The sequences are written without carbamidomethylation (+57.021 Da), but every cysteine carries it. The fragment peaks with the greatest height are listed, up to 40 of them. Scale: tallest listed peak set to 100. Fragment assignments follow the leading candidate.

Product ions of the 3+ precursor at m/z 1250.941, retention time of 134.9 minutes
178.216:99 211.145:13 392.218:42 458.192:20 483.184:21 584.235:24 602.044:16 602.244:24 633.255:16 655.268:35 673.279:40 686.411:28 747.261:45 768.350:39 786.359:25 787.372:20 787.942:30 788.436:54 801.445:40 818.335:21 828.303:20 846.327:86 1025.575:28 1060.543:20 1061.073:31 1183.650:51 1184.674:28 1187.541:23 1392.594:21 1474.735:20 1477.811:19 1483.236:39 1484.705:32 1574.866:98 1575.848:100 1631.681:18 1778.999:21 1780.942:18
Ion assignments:
- 392.218: y(3) +PYI
- 1025.575: y(9)
- 1477.811: y(14)
- 1574.866: y(15) +P
- 787.942: y(15)++
- 1483.236: y(28)++
- 602.244: b(7)
- 673.279: b(8) +A
- 786.359: b(9) +L
- 1631.681: b(17)
- 1474.735: y(28)-NH3++
- 584.235: b(7)-H2O
- 655.268: b(8)-H2O
- 768.350: b(9)-H2O
Interpretation: ATEGGGEALPSGSECEVPLMGFPGPGLQSPLHAKPYI, probability 0.60

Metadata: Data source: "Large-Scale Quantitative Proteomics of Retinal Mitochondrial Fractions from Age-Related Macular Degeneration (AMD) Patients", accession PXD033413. Organism: Homo sapiens. The sample: material: retinal pigment epithelium, organelle-enriched fraction; clinical group: early AMD (Minnesota Grading System stage 2). The enzyme used for digestion was trypsin. Analysis was carried out on Orbitrap Fusion Lumos.